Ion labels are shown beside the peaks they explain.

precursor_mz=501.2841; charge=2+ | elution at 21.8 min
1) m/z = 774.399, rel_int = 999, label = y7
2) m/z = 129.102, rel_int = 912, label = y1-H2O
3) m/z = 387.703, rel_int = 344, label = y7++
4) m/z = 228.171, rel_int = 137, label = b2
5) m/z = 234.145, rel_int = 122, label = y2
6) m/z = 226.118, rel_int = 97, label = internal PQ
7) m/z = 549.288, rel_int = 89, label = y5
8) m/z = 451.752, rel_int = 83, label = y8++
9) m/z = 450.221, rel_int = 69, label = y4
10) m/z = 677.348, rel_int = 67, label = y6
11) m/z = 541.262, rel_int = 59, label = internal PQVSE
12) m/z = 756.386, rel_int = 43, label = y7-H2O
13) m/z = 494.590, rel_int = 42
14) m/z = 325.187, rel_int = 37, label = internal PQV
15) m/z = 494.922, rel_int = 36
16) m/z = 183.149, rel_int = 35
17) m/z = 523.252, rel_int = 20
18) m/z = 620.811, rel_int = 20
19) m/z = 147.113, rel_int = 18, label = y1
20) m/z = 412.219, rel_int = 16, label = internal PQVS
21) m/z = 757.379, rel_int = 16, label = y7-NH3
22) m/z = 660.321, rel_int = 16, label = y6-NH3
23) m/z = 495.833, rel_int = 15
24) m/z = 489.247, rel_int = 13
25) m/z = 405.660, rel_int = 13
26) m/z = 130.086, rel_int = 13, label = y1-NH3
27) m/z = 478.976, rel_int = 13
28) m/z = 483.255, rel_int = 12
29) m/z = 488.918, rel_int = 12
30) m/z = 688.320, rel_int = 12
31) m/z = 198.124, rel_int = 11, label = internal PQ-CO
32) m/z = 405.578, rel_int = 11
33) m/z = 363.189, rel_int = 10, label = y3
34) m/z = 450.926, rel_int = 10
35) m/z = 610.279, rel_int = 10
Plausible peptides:
1) VKPQVSESK (confidence 0.99)
PTMs: none; Molecular formula: C43H76N12O15; Calculated mass: 1000.5553 Da; Precursor mass error: -1.7 ppm; Matched intensity: 92%; Protein: Acyl-coenzyme A thioesterase 8 (ACOT8, O14734); Protein positions: 310-318; Order taken from the database: none

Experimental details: Species sampled: Homo sapiens. Protease: trypsin. Fragmentation used: HCD.